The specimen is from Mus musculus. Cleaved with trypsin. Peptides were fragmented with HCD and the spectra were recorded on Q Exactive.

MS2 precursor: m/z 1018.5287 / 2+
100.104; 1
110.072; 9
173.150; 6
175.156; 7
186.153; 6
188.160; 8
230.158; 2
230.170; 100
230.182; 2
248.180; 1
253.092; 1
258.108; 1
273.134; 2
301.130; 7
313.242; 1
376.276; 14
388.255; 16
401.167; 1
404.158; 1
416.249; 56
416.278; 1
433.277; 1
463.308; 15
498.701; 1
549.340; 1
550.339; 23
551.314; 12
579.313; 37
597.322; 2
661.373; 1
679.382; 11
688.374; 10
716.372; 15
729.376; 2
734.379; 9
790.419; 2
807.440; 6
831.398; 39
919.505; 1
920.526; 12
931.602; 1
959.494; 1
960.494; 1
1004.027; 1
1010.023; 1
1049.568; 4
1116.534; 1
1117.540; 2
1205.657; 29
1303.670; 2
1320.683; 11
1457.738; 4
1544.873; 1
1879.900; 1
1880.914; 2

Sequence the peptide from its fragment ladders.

The precursor has m/z 1018.5287 and charge 2+, which gives a neutral mass of 2035.043 Da.

Series: y; read from: C-terminus; start: water plus a proton (19.018):
y1 376.276: +357.258 = K(+229.16)
y2 463.308: +87.032 = S
y3 550.339: +87.031 = S
y4 679.382: +129.043 = E
y5 807.440: +128.058 = Q
y6 920.526: +113.086 = L/I
y7 1049.568: +129.042 = E
y(n) 1205.657: +156.089 = tentatively R, or G + V, order unknown
y(n) 1320.683: +115.026 = a gap consistent with D
y(n) 1457.738: +137.055 = H
MH+ - last y ion: 578.31 = tentatively W + Y, after taking off the terminal +229.16, order unknown

The b ions, taken from the N-terminus, build up from a proton (1.007):
b1 416.249: +415.242 = W with the terminal +229.16
b2 579.313: +163.064 = Y
b3 716.372: +137.059 = H
b4 831.398: +115.026 = a gap consistent with D
b(n) 1116.534: +285.136 = tentatively E + R, or V + W, order unknown

Putting the steps together: (tmt)-WYH(115.026 Da)(156.089 Da)ELQESSK(tmt). This is not a full sequence. Mass does not tell L from I, so L stands for either.

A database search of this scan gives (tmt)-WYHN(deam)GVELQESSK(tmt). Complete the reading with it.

N(deam) accounts for the 115.026 gap (calc. 115.027).
GV accounts for the 156.089 gap (calc. 156.090).
Its calculated mass is 2035.042 Da, and the precursor gives 2035.043.

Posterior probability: 0.99
Fragment annotation: 230.170: intact tag; 416.249: b1; 831.398: b4; 579.313: b2; 1205.657: y9; 550.339: y3; 388.255: a1; 463.308: y2; 716.372: b3; 376.276: y1; 920.526: y6; 551.314: a2; 679.382: y4; 1320.683: y10; 688.374: a3; 110.072: Imm-H; 301.130: internal-YH; 807.440: y5; 1049.568: y7; 1457.738: y11; 273.134: internal-YH-28; 1117.540: b7 13C; 790.419: y5-17; 729.376: y11^2; 1010.023: p-17^2; 1116.534: b7; 253.092: internal-HN(deam); 401.167: internal-N(deam)GVE; 661.373: y4-18; 258.108: internal-QE